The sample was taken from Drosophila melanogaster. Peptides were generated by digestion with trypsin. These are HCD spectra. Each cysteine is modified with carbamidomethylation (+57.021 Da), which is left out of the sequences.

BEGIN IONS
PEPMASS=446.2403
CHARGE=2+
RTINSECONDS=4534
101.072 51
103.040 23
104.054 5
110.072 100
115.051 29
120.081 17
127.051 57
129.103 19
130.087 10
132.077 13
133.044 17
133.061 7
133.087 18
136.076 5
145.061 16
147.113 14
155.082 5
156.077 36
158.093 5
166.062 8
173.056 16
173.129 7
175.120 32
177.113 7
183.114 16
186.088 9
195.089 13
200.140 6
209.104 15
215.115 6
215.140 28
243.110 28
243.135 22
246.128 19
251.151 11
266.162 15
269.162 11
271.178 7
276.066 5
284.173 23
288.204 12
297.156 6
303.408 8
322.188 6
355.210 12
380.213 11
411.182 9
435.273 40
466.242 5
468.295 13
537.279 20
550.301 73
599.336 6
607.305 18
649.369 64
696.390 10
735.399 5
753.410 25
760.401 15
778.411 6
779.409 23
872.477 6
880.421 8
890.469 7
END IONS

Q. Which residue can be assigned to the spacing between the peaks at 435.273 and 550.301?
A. The observed gap, 115.028, agrees with the residue mass of aspartate (D), 115.027.

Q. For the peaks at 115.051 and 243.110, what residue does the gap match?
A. The difference is 128.059, which corresponds to glutamine (Q), residue mass 128.059.

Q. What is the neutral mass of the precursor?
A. 890.466 Da = 2 × (m/z − 1.00728).

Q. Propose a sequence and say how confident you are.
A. GGQVDFIR (very strong, 99%)

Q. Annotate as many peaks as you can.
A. 175.120 = y1; 288.204 = y2; 435.273 = y3; 550.301 = y4; 649.369 = y5; 115.051 = b2; 243.110 = b3; 158.093 = y1-NH3; 271.178 = y2-NH3; 760.401 = y6-NH3; 380.213 = y6-H2O^2; 215.115 = a3; 101.072 = immonium Q; 120.081 = immonium F